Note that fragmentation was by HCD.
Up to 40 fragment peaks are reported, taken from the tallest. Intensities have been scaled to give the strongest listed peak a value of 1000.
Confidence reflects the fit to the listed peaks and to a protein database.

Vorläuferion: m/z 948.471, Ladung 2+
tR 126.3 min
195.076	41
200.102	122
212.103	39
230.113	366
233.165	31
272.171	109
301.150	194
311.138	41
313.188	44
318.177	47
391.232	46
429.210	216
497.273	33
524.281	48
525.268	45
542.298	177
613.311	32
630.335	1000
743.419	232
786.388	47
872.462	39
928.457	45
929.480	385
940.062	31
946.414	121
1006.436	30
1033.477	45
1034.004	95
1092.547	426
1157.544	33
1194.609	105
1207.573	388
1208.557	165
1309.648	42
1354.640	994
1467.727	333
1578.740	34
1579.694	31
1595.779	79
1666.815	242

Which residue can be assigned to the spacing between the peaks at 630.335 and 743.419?
Difference 113.084, in line with leucine or isoleucine (L/I) (residue mass 113.084).

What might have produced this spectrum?
TQAQIFDYGEIPNFPR
Probability correct: 99%

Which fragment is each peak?
- y2, 272.171
- y5, 630.335
- y6, 743.419
- y7, 872.462
- y8, 929.480
- y9, 1092.547
- y10, 1207.573
- y11, 1354.640
- y12, 1467.727
- y13, 1595.779
- y14, 1666.815
- b2, 230.113
- b3, 301.150
- b4, 429.210
- b5, 542.298
- y5-NH3, 613.311
- b2-H2O, 212.103
- b5-H2O, 524.281
- b5-NH3, 525.268
- int QA, 200.102
- int AQI, 313.188

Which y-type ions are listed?
y2, y5, y6, y7, y8, y9, y10, y11, y12, y13 and y14.

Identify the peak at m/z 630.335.
The ion observed at m/z 630.335 is y5. It represents the last 5 residues (PNFPR), charge 1+.